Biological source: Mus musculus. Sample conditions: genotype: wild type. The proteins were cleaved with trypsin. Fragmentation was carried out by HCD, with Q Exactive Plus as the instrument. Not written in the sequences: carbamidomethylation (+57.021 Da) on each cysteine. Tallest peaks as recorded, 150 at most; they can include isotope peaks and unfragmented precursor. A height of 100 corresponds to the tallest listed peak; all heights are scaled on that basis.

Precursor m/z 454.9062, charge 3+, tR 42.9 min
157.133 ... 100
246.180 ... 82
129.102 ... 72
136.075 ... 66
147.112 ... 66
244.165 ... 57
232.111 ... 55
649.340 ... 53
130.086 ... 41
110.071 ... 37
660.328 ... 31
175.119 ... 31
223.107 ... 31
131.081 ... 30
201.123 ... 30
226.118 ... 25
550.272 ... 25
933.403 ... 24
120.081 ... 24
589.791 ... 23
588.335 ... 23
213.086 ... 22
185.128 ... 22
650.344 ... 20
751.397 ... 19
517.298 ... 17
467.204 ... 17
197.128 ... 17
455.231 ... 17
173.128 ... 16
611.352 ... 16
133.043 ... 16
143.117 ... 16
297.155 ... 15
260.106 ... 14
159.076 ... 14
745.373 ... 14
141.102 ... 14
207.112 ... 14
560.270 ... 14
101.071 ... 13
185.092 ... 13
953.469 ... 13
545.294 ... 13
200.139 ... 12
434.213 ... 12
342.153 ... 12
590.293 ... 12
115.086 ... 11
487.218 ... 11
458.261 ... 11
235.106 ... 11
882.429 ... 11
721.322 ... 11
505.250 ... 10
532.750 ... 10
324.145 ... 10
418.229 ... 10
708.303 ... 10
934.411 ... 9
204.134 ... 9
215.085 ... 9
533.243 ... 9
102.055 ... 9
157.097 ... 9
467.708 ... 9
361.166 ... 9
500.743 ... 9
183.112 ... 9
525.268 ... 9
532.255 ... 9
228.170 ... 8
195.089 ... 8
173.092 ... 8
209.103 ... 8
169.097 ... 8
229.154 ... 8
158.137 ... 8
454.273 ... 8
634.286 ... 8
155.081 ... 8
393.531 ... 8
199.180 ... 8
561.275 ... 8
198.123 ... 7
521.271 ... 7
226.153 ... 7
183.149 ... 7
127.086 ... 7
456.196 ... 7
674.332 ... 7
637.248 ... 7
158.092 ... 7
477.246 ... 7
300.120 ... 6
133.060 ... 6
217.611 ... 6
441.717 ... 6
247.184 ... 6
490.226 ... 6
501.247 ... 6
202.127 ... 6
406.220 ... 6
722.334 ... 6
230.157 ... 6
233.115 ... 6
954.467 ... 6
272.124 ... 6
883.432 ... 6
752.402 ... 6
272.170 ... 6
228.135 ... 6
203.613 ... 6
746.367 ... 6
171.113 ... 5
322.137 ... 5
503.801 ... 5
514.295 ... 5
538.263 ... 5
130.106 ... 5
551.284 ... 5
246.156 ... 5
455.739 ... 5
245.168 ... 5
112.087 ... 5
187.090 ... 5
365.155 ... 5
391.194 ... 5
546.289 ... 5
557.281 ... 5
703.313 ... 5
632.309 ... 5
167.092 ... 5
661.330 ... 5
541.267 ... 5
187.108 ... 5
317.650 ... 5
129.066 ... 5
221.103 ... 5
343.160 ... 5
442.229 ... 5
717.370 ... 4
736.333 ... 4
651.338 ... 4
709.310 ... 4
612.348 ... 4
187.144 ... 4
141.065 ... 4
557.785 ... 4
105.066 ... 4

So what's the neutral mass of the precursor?
The neutral mass is 1361.697 Da, from (m/z − 1.00728) × 3.

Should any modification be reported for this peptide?
No modifications to list.

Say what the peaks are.
157.133 -> a2+, 246.180 -> y2+, 129.102 -> y1-H2O+, 147.112 -> y1+, 130.086 -> y1-NH3+, 110.071 -> Imm-H, 589.791 -> y11++, 185.128 -> b2+, 297.155 -> internal-PQA, 745.373 -> y7+, 101.071 -> Imm-Q, 953.469 -> y9+, 545.294 -> y5+, 434.213 -> internal-PQAH, 590.293 -> y11++ isotope, 458.261 -> y4+, 882.429 -> y8+, 505.250 -> internal-PQAHA, 532.750 -> y10-NH3++, 102.055 -> Imm-E, 532.255 -> y10-H2O++, 228.170 -> y2-H2O+, 229.154 -> y2-NH3+, 158.137 -> a2+ isotope, 393.531 -> y11+++, 674.332 -> y6+, 477.246 -> y9++, 300.120 -> internal-SPD, 441.717 -> y8++, 247.184 -> y2+ isotope, 954.467 -> y9+ isotope, 883.432 -> y8+ isotope, 130.106 -> y1-H2O+ isotope, 541.267 -> y10++

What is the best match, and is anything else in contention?
ALPQAHAESPDVK
Confidence: very strong